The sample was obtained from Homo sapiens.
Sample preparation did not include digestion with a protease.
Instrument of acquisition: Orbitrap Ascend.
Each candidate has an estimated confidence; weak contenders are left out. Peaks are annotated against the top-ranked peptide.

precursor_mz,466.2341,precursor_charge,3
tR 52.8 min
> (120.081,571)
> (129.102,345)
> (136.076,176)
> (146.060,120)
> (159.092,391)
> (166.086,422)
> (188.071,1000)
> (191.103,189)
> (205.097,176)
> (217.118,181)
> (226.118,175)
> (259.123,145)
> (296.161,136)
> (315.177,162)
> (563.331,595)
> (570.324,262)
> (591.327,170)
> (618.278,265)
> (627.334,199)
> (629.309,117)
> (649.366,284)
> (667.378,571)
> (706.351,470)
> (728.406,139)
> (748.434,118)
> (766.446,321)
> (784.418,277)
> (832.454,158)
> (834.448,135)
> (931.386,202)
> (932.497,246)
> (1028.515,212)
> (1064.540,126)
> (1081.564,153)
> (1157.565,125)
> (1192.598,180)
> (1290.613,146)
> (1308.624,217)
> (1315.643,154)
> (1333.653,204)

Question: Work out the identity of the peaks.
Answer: y1 (205.097), b3 (315.177), b5 (591.327), b6 (706.351), b7 (834.448), b9 (1064.540), b10 (1192.598), y10-NH3 (1308.624), a5 (563.331), Imm-Y (136.076), Imm-W (159.092)

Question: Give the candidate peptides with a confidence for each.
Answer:
  ASRYLDKTEQW, 99%

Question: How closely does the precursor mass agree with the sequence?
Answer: The deviation from the calculated m/z of 466.2334 is +1.6 ppm.

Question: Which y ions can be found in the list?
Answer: y1.

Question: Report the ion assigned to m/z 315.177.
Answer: Peak m/z 315.177 -> b3: the first 3 residues (ASR), charge 1+.